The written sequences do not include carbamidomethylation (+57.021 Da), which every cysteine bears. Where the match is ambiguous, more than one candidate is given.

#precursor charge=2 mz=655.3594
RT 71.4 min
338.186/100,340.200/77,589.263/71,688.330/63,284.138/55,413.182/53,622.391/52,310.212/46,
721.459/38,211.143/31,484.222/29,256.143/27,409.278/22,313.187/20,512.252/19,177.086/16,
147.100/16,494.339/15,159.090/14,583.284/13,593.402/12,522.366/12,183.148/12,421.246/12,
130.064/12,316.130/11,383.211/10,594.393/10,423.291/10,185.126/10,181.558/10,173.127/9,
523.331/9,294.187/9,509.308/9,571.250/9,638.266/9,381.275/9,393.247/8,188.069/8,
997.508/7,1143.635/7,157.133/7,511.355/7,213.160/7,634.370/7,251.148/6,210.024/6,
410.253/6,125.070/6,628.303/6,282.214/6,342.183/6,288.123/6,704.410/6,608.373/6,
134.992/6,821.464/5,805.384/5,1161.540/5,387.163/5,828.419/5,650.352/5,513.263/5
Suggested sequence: LAQPLVVPWEAS [almost certain]
PTMs: none
Chemical formula: C62H96N14O17
Theoretical neutral mass: 1308.7078 Da
Mass error: -2.7 ppm
Explained intensity: 45%
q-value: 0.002
Protein match: Zinc-alpha-2-glycoprotein (AZGP1, P25311)
Annotation: a2 at 157.133 | W immonium at 159.090 | y2 at 177.086 | b2 at 185.126 | y3-H2O at 288.123 | int PLV at 310.212 | b3 at 313.187 | int WEA at 387.163 | int PLVV at 409.278 | int PWE at 413.182 | int PWEA at 484.222 | int VPWE at 512.252 | b5 at 523.331 | y5-H2O at 571.250 | y5 at 589.263 | a6 at 594.393 | b6 at 622.391 | y6 at 688.330 | b7 at 721.459

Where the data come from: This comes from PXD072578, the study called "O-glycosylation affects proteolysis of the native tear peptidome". Biological source: Homo sapiens. Was there a digestion step? No, the peptides were measured without protease treatment. Mass spectrometer: Orbitrap Eclipse. Fragmentation method: HCD.